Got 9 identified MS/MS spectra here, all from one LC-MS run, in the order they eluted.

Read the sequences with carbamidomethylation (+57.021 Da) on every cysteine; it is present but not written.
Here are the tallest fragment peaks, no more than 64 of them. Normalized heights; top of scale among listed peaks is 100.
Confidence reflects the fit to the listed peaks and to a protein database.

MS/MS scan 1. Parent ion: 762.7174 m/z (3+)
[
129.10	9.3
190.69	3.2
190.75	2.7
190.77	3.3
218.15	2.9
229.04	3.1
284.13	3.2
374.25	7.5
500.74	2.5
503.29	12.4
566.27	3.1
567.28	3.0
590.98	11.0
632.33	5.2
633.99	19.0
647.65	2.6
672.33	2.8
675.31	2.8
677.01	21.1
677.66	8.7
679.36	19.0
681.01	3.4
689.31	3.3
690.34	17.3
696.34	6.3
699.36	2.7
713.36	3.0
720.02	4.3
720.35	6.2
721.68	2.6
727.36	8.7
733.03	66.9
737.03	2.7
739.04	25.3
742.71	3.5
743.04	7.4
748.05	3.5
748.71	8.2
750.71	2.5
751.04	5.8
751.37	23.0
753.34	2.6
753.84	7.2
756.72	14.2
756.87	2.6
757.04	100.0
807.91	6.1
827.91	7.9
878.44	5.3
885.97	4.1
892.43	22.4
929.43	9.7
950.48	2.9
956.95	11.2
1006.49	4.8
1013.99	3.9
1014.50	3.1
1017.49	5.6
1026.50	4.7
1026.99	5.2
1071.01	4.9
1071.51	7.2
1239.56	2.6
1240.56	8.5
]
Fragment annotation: 757.04 = precursor-NH3^3 | 892.43 = b14^2 | 677.01 = y16^3 | 633.99 = y15^3 | 679.36 = y11^2 | 503.29 = y4 | 956.95 = b15^2 | 929.43 = b7 | 827.91 = b13^2 | 374.25 = y3 | 1071.51 = y17-NH3^2 13C | 720.35 = y17^3 13C | 807.91 = y13^2 | 1017.49 = y8 | 632.33 = y5 | 1071.01 = y17-NH3^2 | 1006.49 = y16-NH3^2 | 720.02 = y17^3 | 885.97 = y14^2 | 950.48 = y15^2 | 218.15 = y2 | 672.33 = b5 | 699.36 = b11^2 | 500.74 = b8^2
Suggested sequence: KEEERQEALRQQEEERKA
ID confidence: very strong
PTMs: none
Formula: C92H156N32O36
Precursor error: -2.5 ppm
Observed mass: 2285.130 Da

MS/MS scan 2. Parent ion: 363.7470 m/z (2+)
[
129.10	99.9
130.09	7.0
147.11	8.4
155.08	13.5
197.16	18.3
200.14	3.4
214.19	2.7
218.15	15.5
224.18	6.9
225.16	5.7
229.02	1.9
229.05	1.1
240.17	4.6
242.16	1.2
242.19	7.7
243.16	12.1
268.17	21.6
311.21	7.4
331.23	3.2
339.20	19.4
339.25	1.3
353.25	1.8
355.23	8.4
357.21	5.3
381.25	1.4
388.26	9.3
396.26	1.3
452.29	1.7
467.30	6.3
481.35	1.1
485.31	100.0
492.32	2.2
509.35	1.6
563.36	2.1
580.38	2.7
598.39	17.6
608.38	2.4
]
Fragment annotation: 485.31 = y5 | 129.10 = y1-H2O | 268.17 = internal LPG | 339.20 = internal PGIA | 598.39 = y6 | 218.15 = y2 | 155.08 = internal PG | 243.16 = y5^2 | 388.26 = y4 | 147.11 = y1 | 355.23 = precursor-NH3^2 | 242.19 = b2 | 130.09 = y1-NH3 | 224.18 = b2-H2O | 225.16 = b2-NH3 | 200.14 = y2-H2O | 331.23 = y3 | 214.19 = a2 | 580.38 = b6 | 492.32 = b5-NH3 | 563.36 = b6-NH3 | 509.35 = b5 | 381.25 = internal LPGI | 396.26 = b4 | 481.35 = a5
Suggested sequence: KLPGIAK
ID confidence: very strong
PTMs: none
Formula: C34H63N9O8
Precursor error: -0.7 ppm
Observed mass: 725.479 Da

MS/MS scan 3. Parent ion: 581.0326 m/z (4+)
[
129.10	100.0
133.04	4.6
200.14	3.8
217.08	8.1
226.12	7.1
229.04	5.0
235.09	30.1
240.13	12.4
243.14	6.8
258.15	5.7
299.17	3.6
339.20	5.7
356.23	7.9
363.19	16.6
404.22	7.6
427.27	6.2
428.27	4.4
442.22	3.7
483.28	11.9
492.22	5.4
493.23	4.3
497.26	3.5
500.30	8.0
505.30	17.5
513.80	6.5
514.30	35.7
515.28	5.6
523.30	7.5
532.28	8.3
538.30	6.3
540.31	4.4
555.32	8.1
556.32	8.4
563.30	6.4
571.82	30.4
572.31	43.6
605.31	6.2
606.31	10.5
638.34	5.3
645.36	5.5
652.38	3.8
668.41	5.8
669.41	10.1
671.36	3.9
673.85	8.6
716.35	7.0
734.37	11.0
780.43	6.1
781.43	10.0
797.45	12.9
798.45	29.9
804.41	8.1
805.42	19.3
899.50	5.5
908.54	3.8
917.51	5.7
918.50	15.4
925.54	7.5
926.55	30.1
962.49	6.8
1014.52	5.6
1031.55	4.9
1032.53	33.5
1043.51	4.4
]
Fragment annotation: 673.85 = y13^2 | 532.28 = y5 | 404.22 = y4 | 962.49 = y9 | 258.15 = b5^2 | 515.28 = b5 | 645.36 = y6 | 638.34 = y12^2 | 133.04 = Imm-C(cam) | 200.14 = b2 | 497.26 = b5-H2O
Suggested sequence: KAESVCDGQAGQKTSEIQARGT
ID confidence: strong
PTMs: only the fixed ones
Formula: C92H157N31O37S
Precursor error: -2.8 ppm
Observed mass: 2320.101 Da

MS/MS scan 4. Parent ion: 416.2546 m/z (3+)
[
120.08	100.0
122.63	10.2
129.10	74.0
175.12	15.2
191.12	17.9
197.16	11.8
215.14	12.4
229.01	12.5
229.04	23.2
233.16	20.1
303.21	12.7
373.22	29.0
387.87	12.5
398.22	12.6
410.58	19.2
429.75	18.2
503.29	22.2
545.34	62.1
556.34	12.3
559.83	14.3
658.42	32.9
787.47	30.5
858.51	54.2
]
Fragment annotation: 120.08 = Imm-F | 545.34 = y4 | 858.51 = y7 | 658.42 = y5 | 787.47 = y6 | 503.29 = y8^2 | 410.58 = precursor-NH3^3 | 429.75 = y7^2 | 175.12 = y1 | 559.83 = y9^2 | 303.21 = y2
Suggested sequence: KLFAELEIKR
ID confidence: very strong
PTMs: none
Formula: C58H99N15O15
Precursor error: -2.0 ppm
Observed mass: 1245.742 Da

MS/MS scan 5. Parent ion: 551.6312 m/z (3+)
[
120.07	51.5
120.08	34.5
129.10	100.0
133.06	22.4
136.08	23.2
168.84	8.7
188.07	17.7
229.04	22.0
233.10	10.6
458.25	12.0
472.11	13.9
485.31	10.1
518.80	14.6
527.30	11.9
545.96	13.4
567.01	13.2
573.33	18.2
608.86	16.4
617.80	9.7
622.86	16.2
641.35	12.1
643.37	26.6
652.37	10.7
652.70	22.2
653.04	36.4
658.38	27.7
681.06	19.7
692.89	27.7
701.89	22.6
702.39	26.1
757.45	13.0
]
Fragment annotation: 120.07 = y1 | 120.08 = Imm-F | 658.38 = b13^2 | 692.89 = b14-H2O^2 | 573.33 = b11^2 | 622.86 = b12^2 | 545.96 = precursor-NH3^3 | 233.10 = y2-H2O | 485.31 = b5
Suggested sequence: KSLGVGFATRQVASMT
ID confidence: strong
PTMs: none
Formula: C71H121N21O22S
Precursor error: +0.1 ppm
Observed mass: 1651.872 Da

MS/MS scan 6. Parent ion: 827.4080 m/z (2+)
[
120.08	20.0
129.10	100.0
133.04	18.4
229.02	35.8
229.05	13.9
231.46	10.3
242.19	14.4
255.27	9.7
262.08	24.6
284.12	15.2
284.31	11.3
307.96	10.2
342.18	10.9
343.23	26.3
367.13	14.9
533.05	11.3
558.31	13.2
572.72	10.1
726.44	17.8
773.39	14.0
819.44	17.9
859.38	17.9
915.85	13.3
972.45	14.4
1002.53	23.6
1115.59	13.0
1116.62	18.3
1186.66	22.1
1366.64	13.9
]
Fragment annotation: 343.23 = b3 | 1002.53 = b9 | 1186.66 = b11 | 133.04 = Imm-C(cam) | 284.12 = internal PGE | 367.13 = y3 | 242.19 = b2 | 558.31 = b10^2 | 1115.59 = b10
Suggested sequence: KLTPGEVYNLATCST
ID confidence: strong
PTMs: only the fixed ones
Formula: C71H116N18O25S
Precursor error: -3.9 ppm
Observed mass: 1652.801 Da

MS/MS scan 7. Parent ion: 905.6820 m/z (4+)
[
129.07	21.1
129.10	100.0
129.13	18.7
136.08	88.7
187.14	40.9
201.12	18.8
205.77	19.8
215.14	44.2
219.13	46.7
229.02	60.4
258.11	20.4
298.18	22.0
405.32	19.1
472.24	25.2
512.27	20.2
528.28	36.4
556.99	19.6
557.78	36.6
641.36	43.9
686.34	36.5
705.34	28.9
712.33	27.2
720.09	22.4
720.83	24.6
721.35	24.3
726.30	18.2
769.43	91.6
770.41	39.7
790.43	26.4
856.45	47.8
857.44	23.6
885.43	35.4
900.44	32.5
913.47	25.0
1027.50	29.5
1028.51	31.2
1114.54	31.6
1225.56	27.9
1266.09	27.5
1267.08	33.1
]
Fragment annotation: 769.43 = b7 | 136.08 = Imm-Y | 856.45 = b8 | 219.13 = y2 | 215.14 = internal TL | 641.36 = b6 | 187.14 = internal TL-CO | 557.78 = b11^2 | 686.34 = b13^2 | 528.28 = b5 | 885.43 = b17-H2O^2 | 1114.54 = b11 | 1028.51 = b10 13C | 1027.50 = b10 | 1225.56 = b12-NH3 | 1266.09 = b24-H2O^2 | 913.47 = b9 | 720.83 = b14-H2O^2 | 258.11 = internal QE | 201.12 = y2-H2O
Suggested sequence: KVDNALQSGNSQESVTEQDSKDSTYSLSSTLTLS
ID confidence: strong
PTMs: none
Formula: C148H243N41O64
Precursor error: -0.9 ppm
Observed mass: 3618.699 Da

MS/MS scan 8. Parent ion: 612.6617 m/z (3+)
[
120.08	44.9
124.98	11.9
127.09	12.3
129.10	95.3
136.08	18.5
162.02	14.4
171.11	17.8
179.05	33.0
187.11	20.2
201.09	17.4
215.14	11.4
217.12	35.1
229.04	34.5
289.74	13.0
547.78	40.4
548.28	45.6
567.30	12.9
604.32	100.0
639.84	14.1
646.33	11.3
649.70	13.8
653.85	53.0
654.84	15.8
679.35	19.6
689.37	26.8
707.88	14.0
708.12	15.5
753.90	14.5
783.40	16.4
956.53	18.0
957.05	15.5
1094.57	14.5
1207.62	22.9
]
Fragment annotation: 604.32 = b11^2 | 653.85 = b12^2 | 548.28 = b5-NH3 | 547.78 = b10^2 | 217.12 = y2 | 689.37 = b13^2 | 1207.62 = b11 | 753.90 = b14^2
Suggested sequence: KGLEHVTVDDLVAEITP
ID confidence: strong
PTMs: none
Formula: C81H134N20O28
Precursor error: -2.4 ppm
Observed mass: 1834.963 Da

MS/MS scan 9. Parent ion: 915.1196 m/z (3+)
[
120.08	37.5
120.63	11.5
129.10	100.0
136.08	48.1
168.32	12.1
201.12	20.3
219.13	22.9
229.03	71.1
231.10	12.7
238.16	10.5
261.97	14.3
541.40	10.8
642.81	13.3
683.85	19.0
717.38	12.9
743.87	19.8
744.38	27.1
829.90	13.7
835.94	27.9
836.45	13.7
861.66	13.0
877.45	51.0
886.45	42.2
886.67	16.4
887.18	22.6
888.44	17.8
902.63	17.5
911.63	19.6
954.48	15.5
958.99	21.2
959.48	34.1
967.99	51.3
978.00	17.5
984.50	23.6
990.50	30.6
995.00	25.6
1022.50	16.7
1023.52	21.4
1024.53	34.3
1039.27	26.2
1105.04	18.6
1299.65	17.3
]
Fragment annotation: 967.99 = b17^2 | 877.45 = b16-H2O^2 | 136.08 = Imm-Y | 886.45 = b16^2 | 1024.53 = b18^2 | 959.48 = b17-NH3^2 | 835.94 = b15^2 | 744.38 = b13^2 13C | 984.50 = b9-NH3 | 219.13 = y2 | 958.99 = b17-H2O^2 | 201.12 = y2-H2O | 743.87 = b13^2 | 1105.04 = y19-H2O^2 | 888.44 = b8 | 231.10 = internal ET
Suggested sequence: KASETQRSLLEQDLATYITECSSL
ID confidence: strong
PTMs: only the fixed ones
Formula: C115H191N31O44S
Precursor error: -0.4 ppm
Observed mass: 2742.337 Da

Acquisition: Source species: Homo sapiens. Experimental condition: material: frontal cortex; clinical group: Alzheimer's disease. The enzyme used for digestion was Lys-N. Acquisition details: instrument Orbitrap Eclipse, fragmentation HCD.